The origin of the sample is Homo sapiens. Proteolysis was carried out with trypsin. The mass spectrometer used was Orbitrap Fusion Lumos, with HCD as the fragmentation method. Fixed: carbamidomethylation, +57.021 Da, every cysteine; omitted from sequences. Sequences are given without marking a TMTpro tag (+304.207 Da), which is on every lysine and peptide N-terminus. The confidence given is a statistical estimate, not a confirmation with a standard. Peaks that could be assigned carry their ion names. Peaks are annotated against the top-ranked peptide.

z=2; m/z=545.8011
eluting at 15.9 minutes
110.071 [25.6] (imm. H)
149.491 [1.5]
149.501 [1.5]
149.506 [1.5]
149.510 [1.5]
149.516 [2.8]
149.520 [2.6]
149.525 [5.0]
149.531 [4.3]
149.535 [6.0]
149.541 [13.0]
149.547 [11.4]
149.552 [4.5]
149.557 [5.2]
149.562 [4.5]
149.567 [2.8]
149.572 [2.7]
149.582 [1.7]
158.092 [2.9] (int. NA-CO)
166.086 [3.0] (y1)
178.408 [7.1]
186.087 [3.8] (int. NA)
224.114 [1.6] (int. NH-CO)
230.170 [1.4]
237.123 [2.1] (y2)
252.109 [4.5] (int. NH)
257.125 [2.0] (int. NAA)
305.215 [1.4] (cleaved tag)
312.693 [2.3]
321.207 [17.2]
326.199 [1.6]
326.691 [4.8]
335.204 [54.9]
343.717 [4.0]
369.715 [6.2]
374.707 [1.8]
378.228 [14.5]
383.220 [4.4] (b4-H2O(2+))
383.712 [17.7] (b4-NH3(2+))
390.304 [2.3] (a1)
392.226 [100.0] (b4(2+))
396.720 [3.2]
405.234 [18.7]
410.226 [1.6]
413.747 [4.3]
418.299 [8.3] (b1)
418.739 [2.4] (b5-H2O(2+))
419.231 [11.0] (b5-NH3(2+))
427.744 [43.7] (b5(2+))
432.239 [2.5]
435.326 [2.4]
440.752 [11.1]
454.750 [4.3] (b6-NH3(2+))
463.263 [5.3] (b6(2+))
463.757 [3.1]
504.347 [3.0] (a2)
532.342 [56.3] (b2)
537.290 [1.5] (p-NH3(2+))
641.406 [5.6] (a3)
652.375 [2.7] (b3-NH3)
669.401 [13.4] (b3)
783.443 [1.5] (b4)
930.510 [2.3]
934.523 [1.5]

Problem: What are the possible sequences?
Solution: LNHNAAF, probability 0.98

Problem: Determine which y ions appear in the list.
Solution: y1 and y2.

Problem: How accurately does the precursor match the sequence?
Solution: From the calculated m/z, 545.8019, an error of -1.4 ppm follows.

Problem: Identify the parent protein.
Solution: Elongation factor G, mitochondrial (GFM1, Q96RP9), residues 194 to 200.

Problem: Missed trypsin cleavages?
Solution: Missed sites: 0.